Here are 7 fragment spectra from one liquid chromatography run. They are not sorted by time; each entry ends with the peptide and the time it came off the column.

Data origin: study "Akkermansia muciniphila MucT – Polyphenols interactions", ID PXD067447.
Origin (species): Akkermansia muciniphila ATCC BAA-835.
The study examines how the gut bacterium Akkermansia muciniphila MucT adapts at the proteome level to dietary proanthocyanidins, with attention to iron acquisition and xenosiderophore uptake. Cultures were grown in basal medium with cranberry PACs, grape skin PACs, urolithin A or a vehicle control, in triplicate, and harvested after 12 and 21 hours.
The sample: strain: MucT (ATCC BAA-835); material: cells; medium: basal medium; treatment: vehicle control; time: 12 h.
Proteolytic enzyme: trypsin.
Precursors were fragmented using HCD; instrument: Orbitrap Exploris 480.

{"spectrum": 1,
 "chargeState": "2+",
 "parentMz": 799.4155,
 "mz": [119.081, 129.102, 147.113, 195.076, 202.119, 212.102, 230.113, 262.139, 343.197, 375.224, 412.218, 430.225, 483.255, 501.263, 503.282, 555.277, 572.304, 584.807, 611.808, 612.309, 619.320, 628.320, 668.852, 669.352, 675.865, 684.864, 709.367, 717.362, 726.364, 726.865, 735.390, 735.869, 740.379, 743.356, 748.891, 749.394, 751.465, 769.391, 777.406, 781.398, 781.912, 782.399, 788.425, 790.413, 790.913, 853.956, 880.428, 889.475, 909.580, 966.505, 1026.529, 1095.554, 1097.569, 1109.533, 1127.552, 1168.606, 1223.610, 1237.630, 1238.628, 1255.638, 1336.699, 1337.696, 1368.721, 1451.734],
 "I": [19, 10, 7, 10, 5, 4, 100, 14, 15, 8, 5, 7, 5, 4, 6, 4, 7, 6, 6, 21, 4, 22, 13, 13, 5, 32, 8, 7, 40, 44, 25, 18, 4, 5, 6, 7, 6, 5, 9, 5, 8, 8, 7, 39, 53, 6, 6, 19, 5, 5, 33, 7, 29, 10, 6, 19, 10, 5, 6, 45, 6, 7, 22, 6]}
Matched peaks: 147.11: y1 +K | 262.14: y2 +D | 375.22: y3 +L | 503.28: y4 +Q | 788.43: y6 +RE | 889.48: y7 +T | 1026.53: y8 +H | 1097.57: y9 +A | 1168.61: y10 +A | 584.81: y10^2 | 1255.64: y11 +S | 628.32: y11^2 | 1368.72: y12 +I | 684.86: y12^2 | 748.89: y13^2 +Q | 230.11: b2 +TQ | 343.20: b3 +I | 430.23: b4 +S | 501.26: b5 +A | 572.30: b6 +A | 709.37: b7 +H | 966.51: b9 +TR | 1095.55: b10 +E | 1223.61: b11 +Q | 612.31: b11^2 | 1336.70: b12 +L | 668.85: b12^2 | 1451.73: b13 +D | 726.36: b13^2 | 129.10: y1-H2O | 1237.63: y11-H2O | 619.32: y11-H2O^2 | 675.87: y12-H2O^2 | 740.38: y13-NH3^2 | 212.10: b2-H2O | 412.22: b4-H2O | 483.26: b5-H2O | 555.28: b6-NH3 | 717.36: b13-H2O^2 | 202.12: a2 | 790.41: p-H2O^2 | 669.35: b12^2 isotope | 726.87: b13^2 isotope | 749.39: y13^2 isotope | 790.91: p-H2O^2 isotope | 1238.63: y11-H2O isotope | 1337.70: b12 isotope
ID: TQISAAHTREQLDK
Est. probability: 99%
Lower-ranked matches: none close
RT (min): 9.7

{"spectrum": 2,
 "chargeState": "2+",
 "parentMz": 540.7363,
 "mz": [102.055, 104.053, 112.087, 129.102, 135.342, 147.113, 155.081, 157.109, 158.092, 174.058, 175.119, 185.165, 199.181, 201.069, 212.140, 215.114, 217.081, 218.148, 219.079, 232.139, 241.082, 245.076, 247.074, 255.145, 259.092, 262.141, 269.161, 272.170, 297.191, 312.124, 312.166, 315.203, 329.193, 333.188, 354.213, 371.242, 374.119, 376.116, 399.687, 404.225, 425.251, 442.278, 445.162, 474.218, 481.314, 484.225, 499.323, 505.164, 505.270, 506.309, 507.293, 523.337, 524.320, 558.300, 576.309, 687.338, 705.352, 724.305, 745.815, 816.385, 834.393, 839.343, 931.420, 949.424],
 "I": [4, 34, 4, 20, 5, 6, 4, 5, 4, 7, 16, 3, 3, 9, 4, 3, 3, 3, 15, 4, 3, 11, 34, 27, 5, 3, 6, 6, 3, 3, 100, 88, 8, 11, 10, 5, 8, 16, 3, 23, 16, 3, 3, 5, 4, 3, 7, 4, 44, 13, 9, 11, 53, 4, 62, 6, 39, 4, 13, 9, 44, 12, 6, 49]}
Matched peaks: 175.12: y1 +R | 232.14: y2 +G | 333.19: y3 +T | 404.23: y4 +A | 505.27: y5 +T | 576.31: y6 +A | 705.35: y7 +E | 834.39: y8 +E | 949.42: y9 +D | 247.07: b2 +MD | 376.12: b3 +E | 505.16: b4 +E | 157.11: y1-H2O | 158.09: y1-NH3 | 215.11: y2-NH3 | 558.30: y6-H2O | 687.34: y7-H2O | 816.39: y8-H2O | 219.08: a2 | 217.08: internal DE-CO | 241.08: internal EE-H2O | 245.08: internal DE | 259.09: internal EE | 374.12: internal DEE | 102.06: Imm-E | 104.05: Imm-M | 112.09: Imm-R-NH3
ID: MDEEATATGR
Est. probability: 99%
Lower-ranked matches: none close
RT (min): 8.9

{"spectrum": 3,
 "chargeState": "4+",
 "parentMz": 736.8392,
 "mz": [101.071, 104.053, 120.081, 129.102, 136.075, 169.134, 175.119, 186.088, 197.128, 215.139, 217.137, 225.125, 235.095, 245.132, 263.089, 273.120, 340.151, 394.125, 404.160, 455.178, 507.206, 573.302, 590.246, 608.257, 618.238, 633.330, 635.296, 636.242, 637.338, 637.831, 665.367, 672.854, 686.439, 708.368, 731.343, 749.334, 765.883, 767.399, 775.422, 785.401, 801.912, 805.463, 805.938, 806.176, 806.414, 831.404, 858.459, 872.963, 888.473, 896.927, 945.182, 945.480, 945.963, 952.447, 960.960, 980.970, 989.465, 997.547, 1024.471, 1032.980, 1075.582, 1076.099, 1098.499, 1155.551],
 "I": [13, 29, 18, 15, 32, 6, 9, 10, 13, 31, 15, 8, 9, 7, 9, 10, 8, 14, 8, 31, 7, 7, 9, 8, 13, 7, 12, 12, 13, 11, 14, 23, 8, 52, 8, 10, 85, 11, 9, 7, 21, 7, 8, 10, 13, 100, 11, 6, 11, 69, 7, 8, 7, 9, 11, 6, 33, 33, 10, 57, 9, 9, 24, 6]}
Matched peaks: 175.12: y1 +R | 573.30: y9^2 | 637.34: y10^2 +Q | 672.85: y11^2 +A | 708.37: y12^2 +A | 765.88: y13^2 +D | 831.40: y14^2 +M | 896.93: y15^2 +M | 960.96: y16^2 +Q | 989.47: y17^2 +G | 1032.98: y18^2 +S | 1098.50: y19^2 +M | 749.33: b6 | 952.45: y16-NH3^2 | 1024.47: y18-NH3^2 | 225.13: b2-H2O | 340.15: b3-H2O | 455.18: b4-H2O | 618.24: b5-H2O | 215.14: a2 | 186.09: internal GQ | 217.14: internal LM-CO | 235.10: internal MM-CO | 245.13: internal LM | 263.09: internal MM | 273.12: internal SGQ | 394.13: internal DDY | 404.16: internal MSGQ | 507.21: internal LDDY | 101.07: Imm-Q | 104.05: Imm-M | 136.08: Imm-Y
ID: ELDDYLMSGQMMDAAQAMHALYRQR
Est. probability: 99%
Lower-ranked matches: none close
RT (min): 43.2

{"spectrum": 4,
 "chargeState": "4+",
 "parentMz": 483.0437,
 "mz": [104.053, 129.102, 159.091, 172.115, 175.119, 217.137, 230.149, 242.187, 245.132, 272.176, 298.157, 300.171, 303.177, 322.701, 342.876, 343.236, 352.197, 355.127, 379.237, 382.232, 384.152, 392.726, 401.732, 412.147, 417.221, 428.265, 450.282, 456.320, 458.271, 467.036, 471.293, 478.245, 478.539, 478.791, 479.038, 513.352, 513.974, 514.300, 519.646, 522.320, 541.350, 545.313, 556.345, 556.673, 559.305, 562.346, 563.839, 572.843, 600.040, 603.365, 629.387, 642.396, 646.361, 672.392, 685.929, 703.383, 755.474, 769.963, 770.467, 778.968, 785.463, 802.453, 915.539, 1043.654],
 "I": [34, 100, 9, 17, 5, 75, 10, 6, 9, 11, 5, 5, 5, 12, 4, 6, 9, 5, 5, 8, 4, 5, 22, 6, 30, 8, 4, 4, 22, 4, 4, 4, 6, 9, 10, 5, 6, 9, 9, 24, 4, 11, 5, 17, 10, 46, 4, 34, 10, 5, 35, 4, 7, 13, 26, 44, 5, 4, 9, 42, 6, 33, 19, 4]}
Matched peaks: 175.12: y1 +R | 303.18: y2 +Q | 417.22: y3 +N | 545.31: y4 +K | 646.36: y5 +T | 703.38: y6 +G | 352.20: y6^2 | 802.45: y7 +V | 401.73: y7^2 | 915.54: y8 +I | 458.27: y8^2 | 522.32: y9^2 +K | 572.84: y10^2 +T | 382.23: y10^3 | 629.39: y11^2 +L | 685.93: y12^2 +I | 778.97: y13^2 +W | 519.65: y13^3 | 562.35: y14^3 +K | 600.04: y15^3 +I | 450.28: y15^4 | 245.13: b2 +MI | 559.31: b4 +KW | 672.39: b5 +I | 642.40: b11^2 | 392.73: y7-H2O^2 | 563.84: y10-H2O^2 | 769.96: y13-H2O^2 | 217.14: a2 | 478.54: p-H2O^4 | 478.79: p-NH3^4 | 230.15: internal TK | 242.19: internal IK | 272.18: internal WI-CO | 300.17: internal WI | 343.24: internal LTK | 428.27: internal IKW | 456.32: internal ILTK | 514.30: internal WILT | 541.35: internal IKWI | 104.05: Imm-M | 159.09: Imm-W | 479.04: p-NH3^4 isotope
ID: MIKWILTKIVGTKNQR
Est. probability: 99%
Lower-ranked matches: none close
RT (min): 29.0

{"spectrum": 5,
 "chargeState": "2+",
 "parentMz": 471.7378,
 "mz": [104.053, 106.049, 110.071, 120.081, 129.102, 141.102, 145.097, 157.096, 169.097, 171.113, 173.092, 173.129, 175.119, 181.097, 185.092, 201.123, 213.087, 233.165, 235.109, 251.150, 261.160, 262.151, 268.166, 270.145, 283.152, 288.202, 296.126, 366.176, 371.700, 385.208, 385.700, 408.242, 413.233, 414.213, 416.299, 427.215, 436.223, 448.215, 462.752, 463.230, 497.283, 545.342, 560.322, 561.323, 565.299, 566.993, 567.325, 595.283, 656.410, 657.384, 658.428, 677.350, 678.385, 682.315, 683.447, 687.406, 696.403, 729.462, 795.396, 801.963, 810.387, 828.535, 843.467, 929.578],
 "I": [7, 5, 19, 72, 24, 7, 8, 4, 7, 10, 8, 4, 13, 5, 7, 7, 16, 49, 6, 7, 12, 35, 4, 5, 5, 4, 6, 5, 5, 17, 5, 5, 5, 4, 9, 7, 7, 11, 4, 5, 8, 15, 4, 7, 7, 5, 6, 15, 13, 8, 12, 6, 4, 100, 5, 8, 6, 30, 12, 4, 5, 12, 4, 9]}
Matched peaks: 175.12: y1 +R | 262.15: y2 +S | 448.22: y4 +AD | 595.28: y5 +F | 682.32: y6 +S | 795.40: y7 +L | 261.16: b2 +FL | 233.17: a2 | 173.13: internal LS-CO | 201.12: internal LS | 235.11: internal SF | 120.08: Imm-F
ID: FLSFADSR
Est. probability: 99%
Lower-ranked matches: none close
Probably co-isolated: LGVDPTAPDIHLGHTVAIEKLR, 5+, precursor 471.27. Ions: 171.11: b2 | 288.20: y2 | 385.21: b4 | 416.30: y3 | 545.34: y4 | 658.43: y5 | 729.46: y6 | 828.54: y7 | 929.58: y8
RT (min): 27.1

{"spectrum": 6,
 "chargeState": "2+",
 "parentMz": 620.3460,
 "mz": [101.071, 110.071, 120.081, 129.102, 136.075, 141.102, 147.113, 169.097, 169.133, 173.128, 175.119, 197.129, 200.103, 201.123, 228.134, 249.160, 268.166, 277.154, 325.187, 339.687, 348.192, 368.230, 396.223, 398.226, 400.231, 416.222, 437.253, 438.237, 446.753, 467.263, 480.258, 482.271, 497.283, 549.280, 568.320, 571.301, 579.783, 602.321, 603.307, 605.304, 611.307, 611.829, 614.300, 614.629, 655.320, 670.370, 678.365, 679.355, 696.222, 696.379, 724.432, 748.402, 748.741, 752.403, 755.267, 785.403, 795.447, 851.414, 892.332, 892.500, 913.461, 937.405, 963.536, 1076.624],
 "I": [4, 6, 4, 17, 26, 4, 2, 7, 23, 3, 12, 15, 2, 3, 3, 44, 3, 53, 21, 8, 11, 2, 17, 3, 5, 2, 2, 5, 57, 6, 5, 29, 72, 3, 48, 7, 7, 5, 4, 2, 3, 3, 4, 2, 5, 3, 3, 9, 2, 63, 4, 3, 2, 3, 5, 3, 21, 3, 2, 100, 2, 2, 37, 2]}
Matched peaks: 175.12: y1 +R | 400.23: y4 +PGA | 497.28: y5 +P | 568.32: y6 +A | 696.38: y7 +Q | 795.45: y8 +V | 398.23: y8^2 | 892.50: y9 +P | 446.75: y9^2 | 963.54: y10 +A | 482.27: y10^2 | 1076.62: y11 +L | 277.15: b2 +YL | 348.19: b3 +A | 480.26: y5-NH3 | 679.36: y7-NH3 | 438.24: y9-NH3^2 | 249.16: a2 | 611.83: p-NH3^2 | 141.10: internal AP-CO | 169.10: internal AP | 169.13: internal PV-CO | 197.13: internal PV | 200.10: internal QA | 228.13: internal VQ | 268.17: internal APV | 325.19: internal PVQ | 396.22: internal APVQ | 101.07: Imm-Q | 136.08: Imm-Y
ID: YLAPVQAPPGAR
Est. probability: 99%
Lower-ranked matches: none close
RT (min): 20.2

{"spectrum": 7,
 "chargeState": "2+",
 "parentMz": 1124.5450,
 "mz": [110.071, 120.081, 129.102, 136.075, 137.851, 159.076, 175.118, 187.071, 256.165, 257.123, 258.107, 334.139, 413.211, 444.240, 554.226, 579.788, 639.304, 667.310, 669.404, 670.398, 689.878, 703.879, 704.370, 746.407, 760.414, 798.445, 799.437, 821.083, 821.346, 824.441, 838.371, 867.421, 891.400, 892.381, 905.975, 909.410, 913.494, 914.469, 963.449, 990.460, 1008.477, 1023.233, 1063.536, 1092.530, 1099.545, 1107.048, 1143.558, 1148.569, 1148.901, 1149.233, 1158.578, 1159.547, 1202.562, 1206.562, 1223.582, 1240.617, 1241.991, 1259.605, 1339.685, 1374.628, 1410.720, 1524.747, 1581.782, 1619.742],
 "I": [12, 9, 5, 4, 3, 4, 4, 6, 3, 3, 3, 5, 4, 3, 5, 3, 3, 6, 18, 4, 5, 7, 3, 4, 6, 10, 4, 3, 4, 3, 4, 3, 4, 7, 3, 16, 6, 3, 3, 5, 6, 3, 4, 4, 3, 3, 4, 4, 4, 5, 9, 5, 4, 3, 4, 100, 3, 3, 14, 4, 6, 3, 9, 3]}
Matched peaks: 175.12: y1 +R | 669.40: y6 | 798.45: y7 +E | 1143.56: y10 +TED | 1240.62: y11 +P | 1339.69: y12 +V | 1410.72: y13 +A | 1524.75: y14 +N | 1581.78: y15 +G | 187.07: b2 +AD | 334.14: b3 +F | 554.23: b5 +YG | 667.31: b6 +L | 838.37: b8 +GN | 909.41: b9 +A | 1008.48: b10 +V | 1206.56: b12 +PT | 1223.58: y11-NH3 | 821.35: b8-NH3 | 891.40: b9-H2O | 892.38: b9-NH3 | 990.46: b10-H2O | 159.08: a2 | 120.08: Imm-F | 136.08: Imm-Y
ID: ADFYGLGNAVPTEDEPGNLIR
Est. probability: 99%
Lower-ranked matches: none close
RT (min): 37.0